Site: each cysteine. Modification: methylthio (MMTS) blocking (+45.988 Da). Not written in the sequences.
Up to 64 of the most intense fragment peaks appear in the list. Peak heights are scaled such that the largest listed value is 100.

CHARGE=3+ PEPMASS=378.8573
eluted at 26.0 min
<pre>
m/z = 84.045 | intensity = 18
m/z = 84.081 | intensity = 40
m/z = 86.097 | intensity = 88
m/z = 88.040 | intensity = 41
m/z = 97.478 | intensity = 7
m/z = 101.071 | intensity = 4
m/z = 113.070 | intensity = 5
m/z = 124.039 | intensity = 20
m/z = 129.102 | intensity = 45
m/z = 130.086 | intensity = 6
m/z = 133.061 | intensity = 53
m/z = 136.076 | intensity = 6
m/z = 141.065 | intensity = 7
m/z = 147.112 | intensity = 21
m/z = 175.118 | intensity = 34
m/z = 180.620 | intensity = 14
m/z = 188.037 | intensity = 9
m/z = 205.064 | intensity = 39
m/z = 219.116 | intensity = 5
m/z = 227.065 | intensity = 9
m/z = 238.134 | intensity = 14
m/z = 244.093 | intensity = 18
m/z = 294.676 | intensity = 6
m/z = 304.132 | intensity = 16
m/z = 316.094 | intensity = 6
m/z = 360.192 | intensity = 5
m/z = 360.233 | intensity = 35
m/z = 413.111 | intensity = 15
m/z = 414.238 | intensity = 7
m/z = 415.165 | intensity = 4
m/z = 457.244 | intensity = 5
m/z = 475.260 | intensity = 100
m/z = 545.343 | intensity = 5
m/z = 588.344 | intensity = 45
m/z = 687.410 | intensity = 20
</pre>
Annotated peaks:
- y1+, 175.118
- y3+, 360.233
- y3++, 180.620
- y4+, 475.260
- y4++, 238.134
- y5+, 588.344
- y5++, 294.676
- y6+, 687.410
- b2+, 244.093
- b2-NH3+, 227.065
- a1+, 88.040
- internal GM(ox), 205.064
- internal GM(ox)V, 304.132
- internal M(ox)VI, 360.192
- imm Q-NH3, 84.045
- imm K-NH3, 84.081
- imm L/I, 86.097
- imm Q, 101.071
Rank 1: DQGM(ox)VIN(deam)GKR, almost certain
Modifications: oxidation on M4 and deamidation on N7
Chemical formula: C45H79N15O17S
Precursor error: +0.1 ppm
Share of listed intensity explained: 71%
Cleavages seen: 6 of 9
Species: Saccharomyces cerevisiae
Order not shown by the fragments: D1-Q2, G3-M4, G8-K9

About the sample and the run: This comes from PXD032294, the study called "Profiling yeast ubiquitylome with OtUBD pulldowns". Species sampled: Saccharomyces cerevisiae. Sample conditions: material: whole cell lysate, affinity pulldown eluate; medium: YPD; time: mid-exponential phase. The peptides result from digestion with trypsin. MS/MS acquired on Q Exactive.